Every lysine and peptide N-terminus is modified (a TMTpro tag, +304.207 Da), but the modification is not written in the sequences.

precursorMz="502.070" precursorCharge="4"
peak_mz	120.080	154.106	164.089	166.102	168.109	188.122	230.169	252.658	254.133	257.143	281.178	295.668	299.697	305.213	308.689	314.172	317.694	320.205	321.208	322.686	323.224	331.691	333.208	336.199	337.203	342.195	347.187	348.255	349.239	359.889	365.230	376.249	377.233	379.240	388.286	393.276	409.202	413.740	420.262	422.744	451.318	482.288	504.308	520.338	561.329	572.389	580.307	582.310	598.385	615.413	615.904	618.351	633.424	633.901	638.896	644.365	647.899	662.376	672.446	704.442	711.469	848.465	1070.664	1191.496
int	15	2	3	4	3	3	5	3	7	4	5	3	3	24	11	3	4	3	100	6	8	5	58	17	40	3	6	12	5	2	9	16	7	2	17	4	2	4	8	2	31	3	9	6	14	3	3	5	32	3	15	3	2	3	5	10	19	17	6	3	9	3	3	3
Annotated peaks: 451.318 is y1 +K, 598.385 is y2 +F, 299.697 is y2++, 711.469 is y3 +I, 572.389 is y4++ +K, 615.904 is y5++ +S, 672.446 is y6++ +L, 376.249 is b1 +A, 504.308 is b2 +Q, 561.329 is b3 +G, 662.376 is b4 +T, 647.899 is b7++ +LSK, 704.442 is b8++ +I, 644.365 is b4-H2O, 638.896 is b7-H2O++, 348.255 is a1, 615.413 is int. LSK-H2O, 633.424 is int. LSK, 120.080 is immonium F, 305.213 is tag ion
Suggested sequence: AQGTLSKIFK
ID confidence: almost certain
PTMs: only the fixed ones
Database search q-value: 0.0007
Protein's organism: Homo sapiens
Precursor neutral mass: 2004.251 Da
Termini: one end was not made by the enzyme
Order not fixed by the main ion series: none

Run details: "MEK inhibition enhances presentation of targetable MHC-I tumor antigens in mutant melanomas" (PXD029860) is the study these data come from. The sample comes from Homo sapiens. The sample: strain: SK-MEL-28; material: melanoma cells. The peptides come from proteins digested with trypsin. Instrument = Orbitrap Exploris 480; fragmentation = HCD.